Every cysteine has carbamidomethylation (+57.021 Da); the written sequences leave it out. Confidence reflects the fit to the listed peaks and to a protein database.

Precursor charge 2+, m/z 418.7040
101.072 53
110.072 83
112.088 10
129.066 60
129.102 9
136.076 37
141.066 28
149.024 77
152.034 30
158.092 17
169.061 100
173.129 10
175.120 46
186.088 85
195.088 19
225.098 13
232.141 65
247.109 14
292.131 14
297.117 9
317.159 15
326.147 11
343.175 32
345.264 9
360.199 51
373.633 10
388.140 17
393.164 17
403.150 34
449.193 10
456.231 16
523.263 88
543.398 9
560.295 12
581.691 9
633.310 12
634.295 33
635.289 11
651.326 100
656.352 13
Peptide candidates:
  GQQYQGR, 0.99
Mods: none
Molecular formula: C34H53N13O12
Precursor error: -0.3 ppm
Share of listed intensity explained: 57%
Bonds covered: 5 of 6
Fragment assignments:
101.072	Q immonium
112.088	R-NH3 immonium
136.076	Y immonium
158.092	a2
169.061	b2-NH3
175.120	y1
186.088	b2
232.141	y2
292.131	int. QY
297.117	b3-NH3
343.175	y3-NH3
360.199	y3
523.263	y4
634.295	y5-NH3
651.326	y5

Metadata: Proteins were proteolysed with trypsin. Instrument used: Q Exactive HF.